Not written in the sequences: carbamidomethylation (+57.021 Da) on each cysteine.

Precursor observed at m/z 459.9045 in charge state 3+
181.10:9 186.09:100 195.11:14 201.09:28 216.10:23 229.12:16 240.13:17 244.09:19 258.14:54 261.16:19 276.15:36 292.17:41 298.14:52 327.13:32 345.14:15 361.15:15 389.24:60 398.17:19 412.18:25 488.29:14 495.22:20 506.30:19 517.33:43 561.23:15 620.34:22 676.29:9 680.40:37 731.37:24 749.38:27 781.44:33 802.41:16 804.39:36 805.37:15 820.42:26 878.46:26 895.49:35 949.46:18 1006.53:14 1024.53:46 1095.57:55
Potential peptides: {"GQPAENTYKLEK": "99%"}
Modifications: none; Calculated monoisotopic mass: 1376.6936 Da; Error: -1.4 ppm; Explained intensity: 69%; Cleavages seen: 9 of 11; Source protein: Trichohyalin-plectin-homology domain-containing protein (LMXM_36_4910, E9ATS5); Protein's organism: Leishmania mexicana
Fragment matches:
| m/z | ion |
|---|---|
| 186.09 | b2 |
| 389.24 | y3 |
| 1095.57 | y9 |
| 258.14 | y2-H2O |
| 298.14 | PAE internal |
| 1024.53 | y8 |
| 517.33 | y4 |
| 292.17 | YK internal |
| 680.40 | y5 |
| 276.15 | y2 |
| 895.49 | y7 |
| 781.44 | y6 |
| 327.13 | ENT-H2O internal |
| 201.09 | AE internal |
| 878.46 | y7-NH3 |
| 412.18 | PAEN internal |
| 216.10 | NT internal |
| 244.09 | EN internal |
| 506.30 | TYKL internal |
| 345.14 | ENT internal |
| 676.29 | PAENTY internal |

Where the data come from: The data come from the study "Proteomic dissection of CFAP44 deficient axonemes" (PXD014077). Source organism: Leishmania mexicana MHOM/GT/2001/U1103. Experimental condition: strain: MHOM/GT/2001/U1103 Cas9 T7; material: flagellar skeletons (axonemes) of promastigotes; genotype: parental (Cas9 T7); extract: detergent- and salt-insoluble flagellar skeleton fraction. Proteins were digested with trypsin. Recorded with HCD fragmentation (instrument: Q Exactive).